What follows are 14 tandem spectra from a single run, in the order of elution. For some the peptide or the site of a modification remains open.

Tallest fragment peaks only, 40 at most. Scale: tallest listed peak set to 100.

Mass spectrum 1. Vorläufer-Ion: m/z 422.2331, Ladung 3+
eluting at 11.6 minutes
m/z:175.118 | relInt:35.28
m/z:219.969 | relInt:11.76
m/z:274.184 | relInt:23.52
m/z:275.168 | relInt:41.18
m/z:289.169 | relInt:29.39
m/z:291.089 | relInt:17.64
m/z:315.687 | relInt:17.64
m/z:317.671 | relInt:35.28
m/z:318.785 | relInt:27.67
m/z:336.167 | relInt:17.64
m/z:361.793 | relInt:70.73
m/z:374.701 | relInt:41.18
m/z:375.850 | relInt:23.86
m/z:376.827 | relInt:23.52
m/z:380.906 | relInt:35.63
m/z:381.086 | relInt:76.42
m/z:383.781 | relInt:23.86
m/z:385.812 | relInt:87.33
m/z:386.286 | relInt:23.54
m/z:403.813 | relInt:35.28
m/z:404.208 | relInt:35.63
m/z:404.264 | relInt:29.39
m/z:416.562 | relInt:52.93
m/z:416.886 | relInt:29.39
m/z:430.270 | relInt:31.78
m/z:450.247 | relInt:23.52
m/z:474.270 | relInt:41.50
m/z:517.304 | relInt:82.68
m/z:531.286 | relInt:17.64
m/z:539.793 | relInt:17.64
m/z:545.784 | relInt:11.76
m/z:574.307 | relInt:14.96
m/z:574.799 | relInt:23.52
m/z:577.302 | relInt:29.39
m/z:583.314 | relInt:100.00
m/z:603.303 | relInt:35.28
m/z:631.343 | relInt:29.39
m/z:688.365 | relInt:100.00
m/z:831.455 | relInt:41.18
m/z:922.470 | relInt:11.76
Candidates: {"VSRPHGNSGVVR": "99%"}
PTMs: none
Error: -1.7 ppm
Marked peaks:
m/z 175.118: y1
m/z 274.184: y2
m/z 430.270: y4
m/z 517.304: y5
m/z 631.343: y6
m/z 688.365: y7
m/z 922.470: y9
m/z 539.793: y10 2+
m/z 583.314: y11 2+
m/z 577.302: b5
m/z 317.671: b6 2+
m/z 374.701: b7 2+
m/z 545.784: b11 2+
m/z 336.167: y7-NH3 2+
m/z 404.208: y8-H2O 2+
m/z 531.286: y10-NH3 2+
m/z 574.307: y11-H2O 2+
m/z 574.799: y11-NH3 2+
m/z 416.562: precursor-NH3 3+

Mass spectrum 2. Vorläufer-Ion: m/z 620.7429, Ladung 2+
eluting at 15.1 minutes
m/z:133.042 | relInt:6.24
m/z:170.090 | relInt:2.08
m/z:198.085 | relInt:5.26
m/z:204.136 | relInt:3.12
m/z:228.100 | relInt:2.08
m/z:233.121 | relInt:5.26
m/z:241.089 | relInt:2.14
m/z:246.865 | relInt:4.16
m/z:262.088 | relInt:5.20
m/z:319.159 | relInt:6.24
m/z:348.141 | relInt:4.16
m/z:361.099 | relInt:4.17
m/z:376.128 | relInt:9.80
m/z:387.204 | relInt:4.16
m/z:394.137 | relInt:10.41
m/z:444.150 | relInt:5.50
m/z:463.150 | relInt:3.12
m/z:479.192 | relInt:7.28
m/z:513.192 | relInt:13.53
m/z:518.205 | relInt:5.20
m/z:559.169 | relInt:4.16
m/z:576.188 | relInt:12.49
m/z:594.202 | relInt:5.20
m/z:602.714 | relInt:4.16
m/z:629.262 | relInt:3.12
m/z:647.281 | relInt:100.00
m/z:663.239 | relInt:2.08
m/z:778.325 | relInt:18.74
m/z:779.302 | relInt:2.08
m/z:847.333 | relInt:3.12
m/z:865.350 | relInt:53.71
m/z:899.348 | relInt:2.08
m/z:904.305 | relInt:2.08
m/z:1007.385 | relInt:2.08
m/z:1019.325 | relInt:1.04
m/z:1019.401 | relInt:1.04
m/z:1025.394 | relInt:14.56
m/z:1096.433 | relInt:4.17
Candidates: {"GSAC[Carbamidomethyl]SMPAC[Carbamidomethyl]DGK": "99%"}
PTMs: carbamidomethylation on C4 and carbamidomethylation on C9
Error: +2.4 ppm
Marked peaks:
m/z 204.136: y2
m/z 319.159: y3
m/z 479.192: y4
m/z 647.281: y6
m/z 778.325: y7
m/z 865.350: y8
m/z 1025.394: y9
m/z 513.192: y9 2+
m/z 1096.433: y10
m/z 376.128: b4
m/z 594.202: b6
m/z 629.262: y6-H2O
m/z 847.333: y8-H2O
m/z 1007.385: y9-H2O
m/z 198.085: b3-H2O
m/z 576.188: b6-H2O
m/z 904.305: b9-H2O
m/z 1019.325: b10-H2O
m/z 133.042: imm. C(cam)

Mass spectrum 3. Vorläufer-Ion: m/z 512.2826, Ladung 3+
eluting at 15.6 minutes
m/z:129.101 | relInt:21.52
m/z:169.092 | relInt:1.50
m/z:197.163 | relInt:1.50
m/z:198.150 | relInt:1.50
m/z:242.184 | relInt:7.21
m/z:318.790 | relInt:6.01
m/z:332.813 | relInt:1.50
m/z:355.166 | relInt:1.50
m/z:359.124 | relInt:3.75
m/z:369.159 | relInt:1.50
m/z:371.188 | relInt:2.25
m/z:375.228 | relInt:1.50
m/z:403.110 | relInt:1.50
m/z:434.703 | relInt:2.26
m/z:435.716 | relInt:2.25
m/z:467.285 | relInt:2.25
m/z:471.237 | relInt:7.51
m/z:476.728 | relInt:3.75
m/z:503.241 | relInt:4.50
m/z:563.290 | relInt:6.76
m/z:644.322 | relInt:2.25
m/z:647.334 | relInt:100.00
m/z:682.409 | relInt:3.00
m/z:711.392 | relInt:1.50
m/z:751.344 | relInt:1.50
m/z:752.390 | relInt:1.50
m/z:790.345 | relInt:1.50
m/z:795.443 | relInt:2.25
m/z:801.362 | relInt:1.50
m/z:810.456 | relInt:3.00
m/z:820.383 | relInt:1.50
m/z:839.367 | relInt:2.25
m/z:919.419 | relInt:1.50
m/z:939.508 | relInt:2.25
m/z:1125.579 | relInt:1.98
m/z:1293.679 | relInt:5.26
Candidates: {"IKPAGEEQAHVVTR": "99%"}
PTMs: none
Error: -0.2 ppm
Organism: Actinidia chinensis
Marked peaks:
m/z 375.228: y3
m/z 682.409: y6
m/z 810.456: y7
m/z 939.508: y8
m/z 1125.579: y10
m/z 563.290: y10 2+
m/z 1293.679: y12
m/z 647.334: y12 2+
m/z 711.392: y13 2+
m/z 242.184: b2
m/z 355.166: internal-PAGE

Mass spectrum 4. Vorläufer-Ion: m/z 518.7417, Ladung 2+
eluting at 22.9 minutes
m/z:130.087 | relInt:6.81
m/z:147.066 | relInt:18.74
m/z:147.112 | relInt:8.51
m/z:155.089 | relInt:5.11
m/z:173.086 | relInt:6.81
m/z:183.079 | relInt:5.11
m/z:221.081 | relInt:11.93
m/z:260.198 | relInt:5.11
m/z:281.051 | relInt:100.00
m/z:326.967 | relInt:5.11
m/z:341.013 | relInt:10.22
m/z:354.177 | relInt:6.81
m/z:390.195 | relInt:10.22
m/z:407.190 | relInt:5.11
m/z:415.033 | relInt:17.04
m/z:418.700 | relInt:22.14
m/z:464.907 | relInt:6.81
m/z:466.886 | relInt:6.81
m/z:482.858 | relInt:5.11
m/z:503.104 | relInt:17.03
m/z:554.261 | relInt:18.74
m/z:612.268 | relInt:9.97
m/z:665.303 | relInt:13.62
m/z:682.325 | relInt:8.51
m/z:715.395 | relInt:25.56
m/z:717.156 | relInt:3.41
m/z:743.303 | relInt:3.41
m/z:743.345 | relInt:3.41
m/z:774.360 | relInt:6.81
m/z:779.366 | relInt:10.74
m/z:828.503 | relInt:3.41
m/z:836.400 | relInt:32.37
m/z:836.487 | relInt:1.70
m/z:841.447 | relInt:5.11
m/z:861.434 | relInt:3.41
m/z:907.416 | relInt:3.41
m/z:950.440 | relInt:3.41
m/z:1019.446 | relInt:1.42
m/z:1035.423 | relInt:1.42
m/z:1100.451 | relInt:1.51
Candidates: {"EAGPQFMEK": "99%"}
PTMs: none
Error: -0.7 ppm
Organism: Actinidia chinensis
Marked peaks:
m/z 147.112: y1
m/z 407.190: y3
m/z 554.261: y4
m/z 682.325: y5
m/z 779.366: y6
m/z 390.195: y6 2+
m/z 836.400: y7
m/z 418.700: y7 2+
m/z 907.416: y8
m/z 130.087: y1-NH3
m/z 665.303: y5-NH3
m/z 183.079: b2-H2O
m/z 612.268: b6-H2O
m/z 743.303: b7-H2O
m/z 354.177: internal-AGPQ

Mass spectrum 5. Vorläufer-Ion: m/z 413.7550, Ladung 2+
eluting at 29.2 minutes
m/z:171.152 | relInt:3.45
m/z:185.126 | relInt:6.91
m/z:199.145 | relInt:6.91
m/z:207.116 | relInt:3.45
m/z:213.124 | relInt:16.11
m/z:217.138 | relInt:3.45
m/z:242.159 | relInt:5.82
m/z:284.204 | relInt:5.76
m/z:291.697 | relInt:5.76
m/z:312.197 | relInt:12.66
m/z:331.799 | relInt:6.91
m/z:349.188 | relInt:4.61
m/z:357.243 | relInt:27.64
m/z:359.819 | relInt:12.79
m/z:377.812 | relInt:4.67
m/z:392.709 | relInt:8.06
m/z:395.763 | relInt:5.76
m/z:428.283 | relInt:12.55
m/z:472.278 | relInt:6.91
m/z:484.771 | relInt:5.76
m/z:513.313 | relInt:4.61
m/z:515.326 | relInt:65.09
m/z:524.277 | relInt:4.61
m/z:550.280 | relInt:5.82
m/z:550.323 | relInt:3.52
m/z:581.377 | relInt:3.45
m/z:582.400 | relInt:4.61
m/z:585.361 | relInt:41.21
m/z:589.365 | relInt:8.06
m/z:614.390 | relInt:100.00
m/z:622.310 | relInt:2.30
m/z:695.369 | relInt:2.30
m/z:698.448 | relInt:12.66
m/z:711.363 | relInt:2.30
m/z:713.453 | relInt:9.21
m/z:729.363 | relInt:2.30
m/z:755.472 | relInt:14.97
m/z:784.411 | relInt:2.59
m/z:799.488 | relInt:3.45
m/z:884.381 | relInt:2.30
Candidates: {"[Acetyl]-AVVSPLAK": "98%"}
PTMs: acetylation on the N-terminus
Error: -0.7 ppm
Organism: Actinidia chinensis
Marked peaks:
m/z 428.283: y4
m/z 515.326: y5
m/z 614.390: y6
m/z 713.453: y7
m/z 213.124: b2
m/z 312.197: b3
m/z 185.126: a2
m/z 199.145: internal-VV

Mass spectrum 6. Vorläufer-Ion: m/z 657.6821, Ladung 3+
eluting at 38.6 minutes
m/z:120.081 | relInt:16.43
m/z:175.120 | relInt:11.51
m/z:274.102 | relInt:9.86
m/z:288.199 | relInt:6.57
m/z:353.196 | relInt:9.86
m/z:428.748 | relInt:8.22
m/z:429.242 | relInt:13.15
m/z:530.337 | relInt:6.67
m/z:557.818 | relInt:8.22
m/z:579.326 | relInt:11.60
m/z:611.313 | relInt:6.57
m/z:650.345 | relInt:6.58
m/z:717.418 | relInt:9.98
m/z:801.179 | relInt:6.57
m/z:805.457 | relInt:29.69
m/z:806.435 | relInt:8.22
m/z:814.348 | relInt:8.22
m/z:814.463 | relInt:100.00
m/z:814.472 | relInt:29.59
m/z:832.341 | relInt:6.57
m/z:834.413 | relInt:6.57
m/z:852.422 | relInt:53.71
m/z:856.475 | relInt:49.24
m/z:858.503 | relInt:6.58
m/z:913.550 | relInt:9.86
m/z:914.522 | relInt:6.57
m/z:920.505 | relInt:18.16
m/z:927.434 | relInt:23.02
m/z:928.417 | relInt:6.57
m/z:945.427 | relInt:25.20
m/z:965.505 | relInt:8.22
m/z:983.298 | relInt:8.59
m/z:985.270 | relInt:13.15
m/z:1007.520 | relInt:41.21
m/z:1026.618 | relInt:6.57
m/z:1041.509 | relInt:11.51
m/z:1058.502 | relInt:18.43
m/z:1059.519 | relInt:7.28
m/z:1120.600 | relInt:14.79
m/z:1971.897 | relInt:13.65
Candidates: {"WTEQEASILVPGDVVSIK": "90%"}
PTMs: none
Error: -5.9 ppm
Organism: Actinidia chinensis
Marked peaks:
m/z 717.418: y7
m/z 814.463: y8
m/z 913.550: y9
m/z 1026.618: y10
m/z 832.341: b7
m/z 945.427: b8
m/z 1058.502: b9
m/z 814.348: b7-H2O
m/z 927.434: b8-H2O
m/z 928.417: b8-NH3
Probable second peptide in the scan: HSLLGASGEISDFQEILR, charge 3, m/z 658.01; its peaks: y2 288.199, b6 579.326, y6 805.457, b9 852.422, b10 965.505, y9 1120.600

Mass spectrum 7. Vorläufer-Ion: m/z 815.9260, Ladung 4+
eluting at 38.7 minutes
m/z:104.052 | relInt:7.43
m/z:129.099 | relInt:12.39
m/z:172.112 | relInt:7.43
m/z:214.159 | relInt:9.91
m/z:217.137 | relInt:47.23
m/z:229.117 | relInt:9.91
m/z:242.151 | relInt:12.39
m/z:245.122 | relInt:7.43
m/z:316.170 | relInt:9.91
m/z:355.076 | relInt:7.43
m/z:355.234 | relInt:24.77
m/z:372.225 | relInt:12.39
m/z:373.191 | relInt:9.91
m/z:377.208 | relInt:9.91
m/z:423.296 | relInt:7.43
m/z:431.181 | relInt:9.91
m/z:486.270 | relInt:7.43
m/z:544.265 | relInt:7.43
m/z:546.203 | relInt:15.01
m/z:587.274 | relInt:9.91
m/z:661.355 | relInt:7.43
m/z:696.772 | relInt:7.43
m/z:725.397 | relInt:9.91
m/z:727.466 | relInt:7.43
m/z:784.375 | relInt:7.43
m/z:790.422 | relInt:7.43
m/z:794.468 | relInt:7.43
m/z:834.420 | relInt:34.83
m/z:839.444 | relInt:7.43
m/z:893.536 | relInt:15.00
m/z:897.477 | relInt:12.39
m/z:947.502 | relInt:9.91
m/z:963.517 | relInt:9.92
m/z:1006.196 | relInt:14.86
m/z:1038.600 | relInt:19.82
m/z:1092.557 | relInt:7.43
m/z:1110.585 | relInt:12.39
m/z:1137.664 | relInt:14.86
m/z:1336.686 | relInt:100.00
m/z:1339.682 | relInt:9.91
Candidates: {"MLAGLLKPDVVEDSDVEIPEFNVSYKPQK": "90%"}
PTMs: none
Error: +1.9 ppm
Organism: Actinidia chinensis
Marked peaks:
m/z 372.225: y3
m/z 963.517: y8
m/z 1110.585: y9
m/z 1336.686: y11
m/z 725.397: y12 2+
m/z 839.444: y14 2+
m/z 1006.196: y27 3+
m/z 316.170: b3
m/z 373.191: b4
m/z 486.270: b5
m/z 727.466: b7
m/z 1038.600: b10
m/z 1137.664: b11
m/z 242.151: y4-NH3 2+
m/z 217.137: a2
m/z 229.117: internal-VE
m/z 355.234: internal-LAGL
m/z 104.052: imm. M

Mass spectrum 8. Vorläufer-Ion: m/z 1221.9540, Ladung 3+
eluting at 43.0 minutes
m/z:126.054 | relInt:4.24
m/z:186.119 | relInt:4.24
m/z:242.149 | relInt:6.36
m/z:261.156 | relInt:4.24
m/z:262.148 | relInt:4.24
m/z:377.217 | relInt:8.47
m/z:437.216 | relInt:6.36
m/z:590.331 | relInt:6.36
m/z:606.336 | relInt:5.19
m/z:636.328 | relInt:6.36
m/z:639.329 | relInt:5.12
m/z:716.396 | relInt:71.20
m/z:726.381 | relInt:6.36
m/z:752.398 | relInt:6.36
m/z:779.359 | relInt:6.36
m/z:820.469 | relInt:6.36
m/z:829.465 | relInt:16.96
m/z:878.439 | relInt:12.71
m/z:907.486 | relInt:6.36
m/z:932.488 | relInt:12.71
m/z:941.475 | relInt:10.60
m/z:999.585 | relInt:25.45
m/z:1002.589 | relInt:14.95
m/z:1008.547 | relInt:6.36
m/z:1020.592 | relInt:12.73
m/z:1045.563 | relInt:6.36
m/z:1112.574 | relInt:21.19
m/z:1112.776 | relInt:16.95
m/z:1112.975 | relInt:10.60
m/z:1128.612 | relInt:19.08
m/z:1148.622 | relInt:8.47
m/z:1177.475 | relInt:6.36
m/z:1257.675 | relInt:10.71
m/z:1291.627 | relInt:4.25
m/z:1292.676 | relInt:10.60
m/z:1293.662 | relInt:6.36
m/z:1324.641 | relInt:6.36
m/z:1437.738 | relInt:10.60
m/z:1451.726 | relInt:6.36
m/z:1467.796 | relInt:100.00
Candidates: {"IAGIHQVTSIQSTDITDTWEPLEEGLLPLETTR": "90%"}
PTMs: none
Error: -7.6 ppm
Organism: Actinidia chinensis
Marked peaks:
m/z 377.217: y3
m/z 716.396: y6
m/z 829.465: y7
m/z 999.585: y9
m/z 1128.612: y10
m/z 1257.675: y11
m/z 1467.796: y13
m/z 242.149: b3
m/z 820.469: b8
m/z 907.486: b9
m/z 1020.592: b10
m/z 1148.622: b11
m/z 1451.726: b14
m/z 726.381: b14 2+
m/z 941.475: b18 2+
m/z 1002.589: b10-H2O
m/z 932.488: b18-H2O 2+
m/z 1324.641: b24-NH3 2+
m/z 639.329: internal-PLEEGL

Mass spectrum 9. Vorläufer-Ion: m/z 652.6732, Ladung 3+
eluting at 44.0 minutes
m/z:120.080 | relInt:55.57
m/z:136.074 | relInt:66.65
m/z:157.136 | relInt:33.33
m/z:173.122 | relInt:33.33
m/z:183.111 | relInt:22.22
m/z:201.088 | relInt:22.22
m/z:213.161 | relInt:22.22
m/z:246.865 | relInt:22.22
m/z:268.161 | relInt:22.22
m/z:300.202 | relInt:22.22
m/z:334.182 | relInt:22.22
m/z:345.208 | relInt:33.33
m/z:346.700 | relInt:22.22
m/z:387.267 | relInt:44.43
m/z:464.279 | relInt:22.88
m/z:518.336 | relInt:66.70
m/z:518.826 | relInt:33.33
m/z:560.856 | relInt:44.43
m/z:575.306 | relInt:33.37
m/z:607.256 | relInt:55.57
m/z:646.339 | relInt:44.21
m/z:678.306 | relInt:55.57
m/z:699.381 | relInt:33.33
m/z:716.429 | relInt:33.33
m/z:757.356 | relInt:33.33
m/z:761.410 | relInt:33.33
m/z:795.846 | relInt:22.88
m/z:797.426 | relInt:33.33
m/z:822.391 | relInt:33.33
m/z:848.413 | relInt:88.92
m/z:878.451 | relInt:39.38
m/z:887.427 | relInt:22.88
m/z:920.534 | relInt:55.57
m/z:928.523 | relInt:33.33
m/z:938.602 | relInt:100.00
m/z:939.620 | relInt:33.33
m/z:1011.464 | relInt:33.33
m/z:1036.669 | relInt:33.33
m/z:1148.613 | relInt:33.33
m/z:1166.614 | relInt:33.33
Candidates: {"AIYNLGTVLYGLAEDTSR": "60%"}
Marked peaks:
m/z 607.256: y5
m/z 678.306: y6
m/z 848.413: y8
m/z 1011.464: y9
m/z 928.523: b9-NH3
m/z 1148.613: b11-NH3
m/z 157.136: a2
m/z 136.074: imm. Y

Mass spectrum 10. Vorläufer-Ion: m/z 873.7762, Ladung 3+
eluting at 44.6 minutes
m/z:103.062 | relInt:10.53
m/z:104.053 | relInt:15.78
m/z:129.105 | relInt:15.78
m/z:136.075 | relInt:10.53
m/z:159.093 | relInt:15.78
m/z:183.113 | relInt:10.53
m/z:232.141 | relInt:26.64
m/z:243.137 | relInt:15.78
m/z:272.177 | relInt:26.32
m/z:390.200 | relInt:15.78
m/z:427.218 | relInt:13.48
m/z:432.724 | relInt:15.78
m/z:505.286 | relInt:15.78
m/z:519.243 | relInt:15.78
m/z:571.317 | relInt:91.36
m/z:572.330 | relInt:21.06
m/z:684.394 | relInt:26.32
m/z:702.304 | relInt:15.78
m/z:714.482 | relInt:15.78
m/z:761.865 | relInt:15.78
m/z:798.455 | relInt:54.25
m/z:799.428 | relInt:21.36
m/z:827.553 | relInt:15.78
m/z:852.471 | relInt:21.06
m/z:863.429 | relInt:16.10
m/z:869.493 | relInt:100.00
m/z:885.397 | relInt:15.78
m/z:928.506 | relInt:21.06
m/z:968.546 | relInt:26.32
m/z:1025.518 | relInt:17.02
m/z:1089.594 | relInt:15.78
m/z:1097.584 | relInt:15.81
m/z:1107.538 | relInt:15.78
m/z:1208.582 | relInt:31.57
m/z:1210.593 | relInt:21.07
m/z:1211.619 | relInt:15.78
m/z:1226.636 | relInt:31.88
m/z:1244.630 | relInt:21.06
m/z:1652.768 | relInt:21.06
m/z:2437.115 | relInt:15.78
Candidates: {"WLDGDKFIISSMEEVANLPLEGR": "90%"}
PTMs: none
Error: +0.7 ppm
Organism: Actinidia chinensis
Marked peaks:
m/z 232.141: y2
m/z 571.317: y5
m/z 684.394: y6
m/z 798.455: y7
m/z 869.493: y8
m/z 968.546: y9
m/z 1097.584: y10
m/z 1226.636: y11
m/z 761.865: b13 2+
m/z 852.471: y8-NH3
m/z 1244.630: b11-H2O
m/z 272.177: a2
m/z 104.053: imm. M
m/z 159.093: imm. W

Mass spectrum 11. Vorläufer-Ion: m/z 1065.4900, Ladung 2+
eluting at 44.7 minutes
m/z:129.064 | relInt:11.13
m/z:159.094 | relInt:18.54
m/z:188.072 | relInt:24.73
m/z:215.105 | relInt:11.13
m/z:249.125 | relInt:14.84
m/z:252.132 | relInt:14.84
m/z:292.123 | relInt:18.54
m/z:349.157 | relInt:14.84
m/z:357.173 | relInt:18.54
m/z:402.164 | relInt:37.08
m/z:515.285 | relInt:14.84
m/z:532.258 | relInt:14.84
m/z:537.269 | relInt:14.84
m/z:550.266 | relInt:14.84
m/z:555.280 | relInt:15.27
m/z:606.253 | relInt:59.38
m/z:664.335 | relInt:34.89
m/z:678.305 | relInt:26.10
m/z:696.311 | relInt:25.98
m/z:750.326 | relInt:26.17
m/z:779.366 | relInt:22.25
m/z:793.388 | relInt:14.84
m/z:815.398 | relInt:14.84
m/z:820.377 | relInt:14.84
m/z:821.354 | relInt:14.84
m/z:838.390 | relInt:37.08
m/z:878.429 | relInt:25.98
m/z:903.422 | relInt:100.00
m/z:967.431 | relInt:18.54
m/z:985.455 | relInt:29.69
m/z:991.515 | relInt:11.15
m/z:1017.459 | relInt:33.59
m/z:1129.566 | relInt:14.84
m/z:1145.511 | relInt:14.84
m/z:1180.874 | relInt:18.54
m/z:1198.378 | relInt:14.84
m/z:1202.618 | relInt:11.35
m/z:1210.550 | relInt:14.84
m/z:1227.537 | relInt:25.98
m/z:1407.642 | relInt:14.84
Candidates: {"TFWNFAAFQNPTVGAEGSW": "90%"}
PTMs: none
Error: +0.5 ppm
Marked peaks:
m/z 349.157: y3
m/z 606.253: y6
m/z 903.422: y9
m/z 1017.459: y10
m/z 1145.511: y11
m/z 249.125: b2
m/z 696.311: b5
m/z 838.390: b7
m/z 985.455: b8
m/z 1227.537: b10
m/z 678.305: b5-H2O
m/z 750.326: b6-NH3
m/z 820.377: b7-H2O
m/z 821.354: b7-NH3
m/z 967.431: b8-H2O
m/z 1210.550: b10-NH3
m/z 1407.642: b12-H2O
m/z 555.280: internal-PTVGAE
m/z 159.094: imm. W

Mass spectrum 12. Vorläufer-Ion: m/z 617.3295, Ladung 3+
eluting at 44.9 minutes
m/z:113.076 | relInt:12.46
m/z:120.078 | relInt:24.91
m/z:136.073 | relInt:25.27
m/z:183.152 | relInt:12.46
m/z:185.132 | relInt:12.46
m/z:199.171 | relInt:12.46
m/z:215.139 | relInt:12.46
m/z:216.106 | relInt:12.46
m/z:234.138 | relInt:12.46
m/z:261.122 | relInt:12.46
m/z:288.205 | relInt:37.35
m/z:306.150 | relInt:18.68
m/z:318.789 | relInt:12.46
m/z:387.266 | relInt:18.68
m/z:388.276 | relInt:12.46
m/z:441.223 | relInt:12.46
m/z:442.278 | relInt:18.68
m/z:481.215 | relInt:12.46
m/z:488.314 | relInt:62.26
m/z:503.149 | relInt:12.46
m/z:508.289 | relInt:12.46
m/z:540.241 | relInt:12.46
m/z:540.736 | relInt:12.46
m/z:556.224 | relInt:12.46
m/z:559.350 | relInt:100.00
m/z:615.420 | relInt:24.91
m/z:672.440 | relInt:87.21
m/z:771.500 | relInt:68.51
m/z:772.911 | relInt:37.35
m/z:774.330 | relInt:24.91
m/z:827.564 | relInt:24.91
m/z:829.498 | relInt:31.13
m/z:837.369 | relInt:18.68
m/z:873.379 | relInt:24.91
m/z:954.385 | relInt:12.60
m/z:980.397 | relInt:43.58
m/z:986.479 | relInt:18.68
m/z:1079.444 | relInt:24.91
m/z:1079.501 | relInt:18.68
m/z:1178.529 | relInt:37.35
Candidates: {"AAYPDGFEEVVIATVLR": "99%"}
PTMs: none
Error: +2.4 ppm
Marked peaks:
m/z 288.205: y2
m/z 387.266: y3
m/z 488.314: y4
m/z 559.350: y5
m/z 672.440: y6
m/z 771.500: y7
m/z 772.911: y14 2+
m/z 306.150: b3
m/z 980.397: b9
m/z 1079.444: b10
m/z 1178.529: b11
m/z 261.122: internal-YP
m/z 120.078: imm. F
m/z 136.073: imm. Y

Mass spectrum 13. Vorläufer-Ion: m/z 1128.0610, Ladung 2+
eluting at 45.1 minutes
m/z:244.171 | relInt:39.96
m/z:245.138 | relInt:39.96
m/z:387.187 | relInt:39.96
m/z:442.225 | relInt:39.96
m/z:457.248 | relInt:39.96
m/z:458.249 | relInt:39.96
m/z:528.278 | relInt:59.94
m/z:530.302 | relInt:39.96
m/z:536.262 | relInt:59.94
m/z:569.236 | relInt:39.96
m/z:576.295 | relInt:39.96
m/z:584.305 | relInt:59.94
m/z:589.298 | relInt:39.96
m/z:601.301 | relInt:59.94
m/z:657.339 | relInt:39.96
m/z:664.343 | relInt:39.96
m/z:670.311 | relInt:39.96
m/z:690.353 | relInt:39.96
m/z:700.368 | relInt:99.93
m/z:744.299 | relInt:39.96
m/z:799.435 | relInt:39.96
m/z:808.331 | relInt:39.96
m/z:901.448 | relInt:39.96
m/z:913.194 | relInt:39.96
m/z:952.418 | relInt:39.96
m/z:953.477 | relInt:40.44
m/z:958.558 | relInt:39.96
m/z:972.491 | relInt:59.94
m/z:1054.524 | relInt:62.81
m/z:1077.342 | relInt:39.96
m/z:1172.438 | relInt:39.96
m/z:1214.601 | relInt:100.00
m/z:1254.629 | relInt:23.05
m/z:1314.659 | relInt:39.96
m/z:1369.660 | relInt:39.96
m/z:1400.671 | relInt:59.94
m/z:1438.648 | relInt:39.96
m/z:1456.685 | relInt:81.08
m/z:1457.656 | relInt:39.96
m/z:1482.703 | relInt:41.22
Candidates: {"FPNLEVVSDQAIGDLEAFYK": "90%"}
PTMs: none
Error: -3.7 ppm
Marked peaks:
m/z 457.248: y3
m/z 528.278: y4
m/z 1254.629: y11
m/z 1369.660: y12
m/z 1456.685: y13
m/z 1054.524: y19 2+
m/z 601.301: b5
m/z 700.368: b6
m/z 799.435: b7

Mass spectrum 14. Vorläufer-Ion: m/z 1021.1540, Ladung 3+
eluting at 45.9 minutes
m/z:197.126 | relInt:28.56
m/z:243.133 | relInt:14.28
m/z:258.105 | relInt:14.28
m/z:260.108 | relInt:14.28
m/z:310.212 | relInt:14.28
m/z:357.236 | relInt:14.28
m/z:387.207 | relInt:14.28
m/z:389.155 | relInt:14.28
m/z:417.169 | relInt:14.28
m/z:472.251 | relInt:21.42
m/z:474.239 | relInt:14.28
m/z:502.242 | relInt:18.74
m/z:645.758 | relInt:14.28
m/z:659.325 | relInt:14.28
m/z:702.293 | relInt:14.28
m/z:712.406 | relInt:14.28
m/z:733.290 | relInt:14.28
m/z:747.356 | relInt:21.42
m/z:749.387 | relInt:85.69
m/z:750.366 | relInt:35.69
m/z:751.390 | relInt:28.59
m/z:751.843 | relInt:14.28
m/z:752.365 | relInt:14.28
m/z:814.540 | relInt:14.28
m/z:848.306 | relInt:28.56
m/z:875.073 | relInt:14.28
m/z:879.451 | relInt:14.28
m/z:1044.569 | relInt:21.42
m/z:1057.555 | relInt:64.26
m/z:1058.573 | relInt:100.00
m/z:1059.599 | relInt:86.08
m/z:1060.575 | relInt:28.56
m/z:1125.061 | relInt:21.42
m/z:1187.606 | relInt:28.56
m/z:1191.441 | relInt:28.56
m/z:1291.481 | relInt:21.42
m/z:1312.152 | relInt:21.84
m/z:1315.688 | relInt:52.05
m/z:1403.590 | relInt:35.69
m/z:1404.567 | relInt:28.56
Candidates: {"TLC[Carbamidomethyl]EDNDPMDVLVIMQEPVLPGC[Carbamidomethyl]FLR": "45%", "TLC[Carbamidomethyl]EDNDPMDVLVLMQEPVLPGC[Carbamidomethyl]FLR": "45%"}
The I/L forms fit the peaks equally well.
Marked peaks (first sequence):
m/z 749.387: y6
m/z 1058.573: y9
m/z 1187.606: y10
m/z 1315.688: y11
m/z 733.290: b6
m/z 848.306: b7
m/z 1191.441: b10
m/z 1403.590: b12
m/z 197.126: b2-H2O
m/z 310.212: internal-PVL

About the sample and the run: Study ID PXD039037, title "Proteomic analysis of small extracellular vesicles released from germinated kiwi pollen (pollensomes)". organism=Actinidia chinensis. Sample conditions: material: extracellular vesicles from pollen; treatment: germinated pollen; medium: germination medium (10% sucrose, boric acid, calcium nitrate). enzyme=trypsin. Acquired on TripleTOF 6600.